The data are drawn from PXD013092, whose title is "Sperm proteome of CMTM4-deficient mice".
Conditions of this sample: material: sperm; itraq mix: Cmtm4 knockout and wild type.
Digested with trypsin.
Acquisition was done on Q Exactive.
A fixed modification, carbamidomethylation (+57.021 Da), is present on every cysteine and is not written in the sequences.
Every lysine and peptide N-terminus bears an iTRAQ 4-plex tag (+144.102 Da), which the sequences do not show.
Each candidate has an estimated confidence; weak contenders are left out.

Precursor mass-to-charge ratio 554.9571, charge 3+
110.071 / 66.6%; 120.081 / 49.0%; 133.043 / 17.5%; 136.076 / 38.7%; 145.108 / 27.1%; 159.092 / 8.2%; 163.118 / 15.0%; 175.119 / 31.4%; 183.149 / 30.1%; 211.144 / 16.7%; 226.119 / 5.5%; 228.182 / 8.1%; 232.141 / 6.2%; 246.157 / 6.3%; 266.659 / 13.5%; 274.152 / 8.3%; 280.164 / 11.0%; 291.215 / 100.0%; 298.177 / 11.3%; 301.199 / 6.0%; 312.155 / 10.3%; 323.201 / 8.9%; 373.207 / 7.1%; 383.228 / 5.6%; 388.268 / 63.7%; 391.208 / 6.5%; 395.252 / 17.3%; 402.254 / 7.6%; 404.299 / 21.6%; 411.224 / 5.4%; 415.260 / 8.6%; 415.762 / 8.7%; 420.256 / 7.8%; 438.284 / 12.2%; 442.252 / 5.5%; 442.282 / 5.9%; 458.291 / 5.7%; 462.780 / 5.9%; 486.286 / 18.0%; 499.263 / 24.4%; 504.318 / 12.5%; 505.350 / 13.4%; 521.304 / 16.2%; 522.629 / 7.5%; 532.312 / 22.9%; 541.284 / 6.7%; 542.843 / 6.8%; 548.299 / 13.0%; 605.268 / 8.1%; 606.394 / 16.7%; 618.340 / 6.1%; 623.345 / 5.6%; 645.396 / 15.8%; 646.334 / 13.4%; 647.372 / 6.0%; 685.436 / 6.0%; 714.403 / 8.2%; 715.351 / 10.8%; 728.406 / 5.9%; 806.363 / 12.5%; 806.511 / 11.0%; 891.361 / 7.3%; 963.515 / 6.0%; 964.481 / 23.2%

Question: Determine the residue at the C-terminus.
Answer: K (lysine).

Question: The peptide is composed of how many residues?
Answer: Residue count: 11.

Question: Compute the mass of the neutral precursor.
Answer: Computed: 1661.849 Da. Method: (m/z − 1.00728) × 3.

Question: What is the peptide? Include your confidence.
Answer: EPQFCPLVCPK (0.99)

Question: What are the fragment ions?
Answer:
291.22: y1
388.27: y2
548.30: y3
647.37: y4
274.15: b1
499.26: b3
646.33: b4
806.36: b5
246.16: a1
618.34: a4
120.08: immonium F
133.04: immonium C(cam)
145.11: intact tag

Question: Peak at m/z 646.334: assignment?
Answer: m/z 646.334 is identified as b4, representing the first 4 residues (EPQF), charge 1+.

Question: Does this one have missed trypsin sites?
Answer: The peptide contains none.